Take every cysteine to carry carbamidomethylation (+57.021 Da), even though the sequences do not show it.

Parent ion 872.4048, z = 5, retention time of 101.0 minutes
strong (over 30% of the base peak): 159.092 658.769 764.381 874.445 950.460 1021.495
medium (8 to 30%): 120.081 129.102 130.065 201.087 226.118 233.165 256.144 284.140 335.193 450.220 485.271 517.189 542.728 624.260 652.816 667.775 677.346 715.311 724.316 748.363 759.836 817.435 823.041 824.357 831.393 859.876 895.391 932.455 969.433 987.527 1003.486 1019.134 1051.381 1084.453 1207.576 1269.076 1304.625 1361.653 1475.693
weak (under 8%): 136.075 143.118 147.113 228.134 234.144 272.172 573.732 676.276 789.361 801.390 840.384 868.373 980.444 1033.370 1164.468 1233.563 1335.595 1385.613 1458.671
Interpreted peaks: no assignments
Best hit: no reliable match
Precursor neutral mass: 4356.988 Da

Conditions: The sample was prepared from Homo sapiens. Sample conditions: material: recombinant DNMT3A1 (1-427) in complex with H3Kc36me2 nucleosomes; treatment: EDC/sulfo-NHS cross-linking; extract: gel bands above DNMT3A1 1-427, tryptic digest. The protease used was trypsin. The experiment used Orbitrap Fusion Lumos as its mass spectrometer.